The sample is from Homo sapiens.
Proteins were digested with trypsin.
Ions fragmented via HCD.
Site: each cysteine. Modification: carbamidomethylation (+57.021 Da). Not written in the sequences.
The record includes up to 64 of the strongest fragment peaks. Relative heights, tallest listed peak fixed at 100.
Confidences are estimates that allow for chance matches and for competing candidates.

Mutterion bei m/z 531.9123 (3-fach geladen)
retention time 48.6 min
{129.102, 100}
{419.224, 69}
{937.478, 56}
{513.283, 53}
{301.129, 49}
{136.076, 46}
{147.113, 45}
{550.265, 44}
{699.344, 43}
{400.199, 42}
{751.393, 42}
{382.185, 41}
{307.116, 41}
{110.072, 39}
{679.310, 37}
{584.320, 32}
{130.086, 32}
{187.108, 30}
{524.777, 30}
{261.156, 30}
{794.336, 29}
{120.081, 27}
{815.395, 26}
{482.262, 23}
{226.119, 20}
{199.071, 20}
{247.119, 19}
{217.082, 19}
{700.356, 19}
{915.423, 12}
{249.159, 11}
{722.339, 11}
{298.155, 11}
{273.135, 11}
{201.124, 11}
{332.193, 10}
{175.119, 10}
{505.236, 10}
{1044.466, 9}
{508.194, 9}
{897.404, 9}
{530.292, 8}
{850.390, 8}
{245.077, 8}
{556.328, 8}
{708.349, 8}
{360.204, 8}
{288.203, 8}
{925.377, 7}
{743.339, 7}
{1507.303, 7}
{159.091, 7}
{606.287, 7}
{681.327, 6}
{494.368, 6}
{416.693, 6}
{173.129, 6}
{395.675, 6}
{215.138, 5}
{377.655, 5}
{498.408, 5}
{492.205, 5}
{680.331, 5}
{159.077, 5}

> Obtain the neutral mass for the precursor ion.
1592.715 Da, obtained as 3 × (m/z − 1.00728).

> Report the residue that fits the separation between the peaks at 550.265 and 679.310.
A difference of 129.045 is observed; it matches glutamate (E), residue mass 129.043.

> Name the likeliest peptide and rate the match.
1. HYVIADTDEMSANK: 0.99

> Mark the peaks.
110.072: Imm-H; 129.102: y_1-H2O; 130.086: y_1-NH3; 136.076: Imm-Y; 147.113: y_1; 159.077: int(SA); 199.071: int(DT-H2O); 217.082: int(DT); 245.077: int(DE); 261.156: y_2; 273.135: a_2; 301.129: b_2; 332.193: y_3; 382.185: b_3-H2O; 400.199: b_3; 419.224: y_4; 513.283: b_4; 550.265: y_5; 556.328: a_5; 584.320: b_5; 679.310: y_6; 699.344: b_6; 794.336: y_7; 897.404: b_8-H2O; 915.423: b_8; 1044.466: b_9

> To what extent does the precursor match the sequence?
Since the calculated m/z is 531.9120, the error works out to +0.6 ppm.

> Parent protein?
UDP-N-acetylglucosamine transferase subunit ALG14 (ALG14, Q96F25), residues 67 to 80.

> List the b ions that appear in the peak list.
b2, b3, b4, b5, b6, b8 and b9.